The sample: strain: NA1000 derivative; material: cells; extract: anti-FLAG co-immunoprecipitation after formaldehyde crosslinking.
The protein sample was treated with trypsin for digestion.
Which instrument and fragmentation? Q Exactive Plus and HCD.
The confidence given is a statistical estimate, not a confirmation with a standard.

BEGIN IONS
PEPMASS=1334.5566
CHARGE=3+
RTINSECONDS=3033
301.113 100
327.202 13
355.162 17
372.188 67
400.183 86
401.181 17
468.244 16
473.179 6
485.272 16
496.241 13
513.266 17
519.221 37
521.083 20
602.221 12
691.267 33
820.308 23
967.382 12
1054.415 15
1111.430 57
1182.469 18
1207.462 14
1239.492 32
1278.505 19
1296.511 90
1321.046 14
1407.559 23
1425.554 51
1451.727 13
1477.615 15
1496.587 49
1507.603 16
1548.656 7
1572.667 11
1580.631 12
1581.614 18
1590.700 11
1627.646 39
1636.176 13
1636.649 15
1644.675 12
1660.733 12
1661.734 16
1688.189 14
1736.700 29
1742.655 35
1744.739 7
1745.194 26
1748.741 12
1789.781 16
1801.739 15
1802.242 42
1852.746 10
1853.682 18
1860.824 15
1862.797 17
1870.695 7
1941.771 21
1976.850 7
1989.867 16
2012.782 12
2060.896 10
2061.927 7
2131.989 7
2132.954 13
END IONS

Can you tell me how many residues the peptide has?
Residue count: 38.

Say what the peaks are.
m/z 301.113: b3
m/z 327.202: int. NVI
m/z 372.188: a4
m/z 400.183: b4
m/z 473.179: int. GDHY
m/z 485.272: a5
m/z 496.241: b5-NH3
m/z 513.266: b5
m/z 519.221: y4
m/z 691.267: y6
m/z 820.308: y7
m/z 967.382: y8
m/z 1054.415: y9
m/z 1111.430: y10
m/z 1182.469: y11
m/z 1239.492: y12
m/z 1278.505: y13-H2O
m/z 1296.511: y13
m/z 1407.559: y14-H2O
m/z 1425.554: y14
m/z 1496.587: y15
m/z 1572.667: b14-NH3
m/z 1580.631: y30++
m/z 1627.646: y16
m/z 1636.176: y31-NH3++
m/z 1644.675: y31++
m/z 1660.733: b15
m/z 1661.734: b15 13C
m/z 1688.189: y32++
m/z 1736.700: y33-NH3++
m/z 1742.655: y17
m/z 1745.194: y33++
m/z 1789.781: b16
m/z 1801.739: y34++
m/z 1802.242: b35-NH3++
m/z 1853.682: y18-NH3
m/z 1860.824: b17
m/z 1870.695: y18
m/z 1941.771: y19
m/z 1989.867: b18
m/z 2012.782: y20
m/z 2060.896: b19
m/z 2131.989: b20

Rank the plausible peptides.
GENVINSQFEEDRAAEAEAAQDMAEGGAGSFEGDHYEA
Assignment confidence: 0.99
Alternatives: n/a

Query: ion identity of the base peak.
m/z 301.113 corresponds to b3, i.e. the first 3 residues (GEN), charge 1+.